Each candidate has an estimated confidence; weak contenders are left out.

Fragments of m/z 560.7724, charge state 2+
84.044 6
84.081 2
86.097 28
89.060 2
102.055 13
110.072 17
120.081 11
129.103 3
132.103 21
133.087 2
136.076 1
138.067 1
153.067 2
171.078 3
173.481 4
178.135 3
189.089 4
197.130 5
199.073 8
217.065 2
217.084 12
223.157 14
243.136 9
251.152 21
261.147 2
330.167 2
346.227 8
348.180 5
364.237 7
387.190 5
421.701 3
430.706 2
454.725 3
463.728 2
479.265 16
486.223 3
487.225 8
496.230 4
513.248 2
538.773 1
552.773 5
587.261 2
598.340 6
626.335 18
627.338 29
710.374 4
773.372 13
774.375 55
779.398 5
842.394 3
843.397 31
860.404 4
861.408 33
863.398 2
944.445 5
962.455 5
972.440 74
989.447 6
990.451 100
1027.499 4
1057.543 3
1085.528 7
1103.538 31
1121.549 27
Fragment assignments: 86.10: L/I immonium, 251.15: b2, 132.10: y1, 626.34: b5, 110.07: H immonium, 479.27: b4, 223.16: a2, 102.06: E immonium, 773.37: b6, 120.08: F immonium, 243.14: y2-H2O, 346.23: b3-H2O, 364.24: b3, 84.04: E-H2O immonium, 598.34: a5, 989.45: b8, 348.18: y3, 387.19: b6^2, 860.40: b7, 842.39: b7-H2O, 486.22: b8-H2O^2, 421.70: b7-H2O^2, 261.15: y2, 430.71: b7^2, 330.17: y3-H2O
Sequence: HLIDFM[+15.9949]SEI
Chance of being right: 99%
PTMs: oxidation on M6 | Chemical formula: C50H77N11O16S | Monoisotopic mass: 1119.5270 Da | Bond coverage: 7 of 8 | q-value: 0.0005 | Protein match: Condensin complex subunit 2 (NCAPH, Q15003) | Protein positions: 132-140 | Observed mass: 1119.530 Da

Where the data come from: Sample source (organism): Homo sapiens. Sample conditions: run type: fraction series; strain: SK-N-MC expressing HLA-A*02:01; material: cells; health: Ewing sarcoma; treatment: untreated; extract: HLA class I peptides (bb7.2 immunoprecipitation); fraction: 9. Sample preparation did not include digestion with a protease. Note that the instrument was Orbitrap Fusion.